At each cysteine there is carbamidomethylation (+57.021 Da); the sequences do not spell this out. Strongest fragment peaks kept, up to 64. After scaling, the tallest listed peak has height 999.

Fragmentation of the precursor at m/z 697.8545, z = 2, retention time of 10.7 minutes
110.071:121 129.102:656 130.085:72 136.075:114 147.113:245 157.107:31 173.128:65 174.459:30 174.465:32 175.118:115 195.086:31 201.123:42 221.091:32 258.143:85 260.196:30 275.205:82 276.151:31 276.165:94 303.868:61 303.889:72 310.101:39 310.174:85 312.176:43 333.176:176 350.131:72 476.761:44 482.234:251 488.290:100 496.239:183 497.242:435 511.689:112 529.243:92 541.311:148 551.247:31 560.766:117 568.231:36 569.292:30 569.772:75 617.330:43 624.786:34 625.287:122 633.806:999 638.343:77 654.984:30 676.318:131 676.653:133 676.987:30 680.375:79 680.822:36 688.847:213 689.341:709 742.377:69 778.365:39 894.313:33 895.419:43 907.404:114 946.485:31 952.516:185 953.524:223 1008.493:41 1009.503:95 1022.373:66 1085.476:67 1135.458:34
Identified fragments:
| m/z | ion |
|---|---|
| 147.113 | y1 +K |
| 488.290 | y4 +GRQ |
| 617.330 | y5 +E |
| 946.485 | y8 +LSE |
| 778.365 | b6 |
| 907.404 | b7 +E |
| 560.766 | b9 2+ +GR |
| 129.102 | y1-H2O |
| 130.085 | y1-NH3 |
| 258.143 | y2-NH3 |
| 688.847 | precursor-H2O 2+ |
| 136.075 | immonium Y |
Candidate peptides:
1) RYELSEEGRQK (confident)
Chemical formula: C58H95N19O21; Calculated mass: 1393.6950 Da; Precursor error: -0.4 ppm; Explained intensity: 24%; Backbone bonds with an ion: 5 of 10; Organism: Homo sapiens; Measured neutral mass: 1393.694 Da; Residues the ladder does not order: R1-E3, L4-E6, G8-R9

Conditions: Biological source: Homo sapiens. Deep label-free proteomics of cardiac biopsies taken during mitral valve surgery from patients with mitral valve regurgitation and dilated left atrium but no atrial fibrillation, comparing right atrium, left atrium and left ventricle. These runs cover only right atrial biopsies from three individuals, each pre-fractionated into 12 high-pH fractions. Sample conditions: material: right atrium biopsy; clinical group: mitral valve regurgitation; fraction: 11. Enzymatic digestion was performed using trypsin. Instrument: Q Exactive (fragmentation by HCD).